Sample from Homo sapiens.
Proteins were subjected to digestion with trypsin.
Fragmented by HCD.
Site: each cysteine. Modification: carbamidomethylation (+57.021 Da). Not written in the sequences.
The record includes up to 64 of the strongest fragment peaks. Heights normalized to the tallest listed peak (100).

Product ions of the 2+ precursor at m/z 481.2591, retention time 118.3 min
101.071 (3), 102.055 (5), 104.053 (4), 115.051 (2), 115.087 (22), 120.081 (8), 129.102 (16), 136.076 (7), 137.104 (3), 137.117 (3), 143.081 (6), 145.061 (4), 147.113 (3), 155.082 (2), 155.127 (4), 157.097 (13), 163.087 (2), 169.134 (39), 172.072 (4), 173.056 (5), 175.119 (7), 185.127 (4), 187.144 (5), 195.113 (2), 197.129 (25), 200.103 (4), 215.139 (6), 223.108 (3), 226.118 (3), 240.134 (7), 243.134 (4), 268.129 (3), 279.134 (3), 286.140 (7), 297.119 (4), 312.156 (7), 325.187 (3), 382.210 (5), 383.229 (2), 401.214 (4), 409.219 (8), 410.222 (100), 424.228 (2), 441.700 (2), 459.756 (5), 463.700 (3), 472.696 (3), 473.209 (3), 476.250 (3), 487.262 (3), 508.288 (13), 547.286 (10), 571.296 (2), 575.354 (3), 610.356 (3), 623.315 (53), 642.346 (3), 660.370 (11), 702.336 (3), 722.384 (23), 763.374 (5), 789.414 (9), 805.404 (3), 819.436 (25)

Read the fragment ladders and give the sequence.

Taking the precursor at m/z 481.2591 with its charge of 2+, we get a neutral mass of 960.504 Da.

y series from the C-terminal end, starting value H2O + H+ (19.018):
y1 175.119: +156.101 = R
y3 409.219: +234.100 = a gap that could be A + Y, or F + S, or H + P
y4 508.288: +99.069 = V
y5 623.315: +115.027 = D
y6 722.384: +99.069 = V
y7 819.436: +97.052 = P
From the final y ion to the full peptide (MH+): 142.07 = maybe A + A

b ladder (N-terminus first), start = proton (1.007):
b 143.081: +142.074 = maybe A + A
b 240.134: +97.053 = P

Result: [142.074 Da]PVDV[234.100 Da]R, incomplete where a mass is shown.

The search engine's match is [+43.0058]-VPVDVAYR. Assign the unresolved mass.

142.074 = [+43.0058]-V (calculated 142.074)
234.100 = AY (calculated 234.100)
The whole peptide comes to 960.503 Da, against 960.504 measured.

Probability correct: 0.99
Assigned peaks: a1 115.087, Imm-Y 136.076, b1 143.081, internal PV-CO 169.134, y1 175.119, internal PV 197.129, b2 240.134, internal DVA 286.140, internal PVD 312.156, y7-H2O++ 401.214, y3 409.219, y7++ 410.222, y4 508.288, y5 623.315, y6 722.384, y7 819.436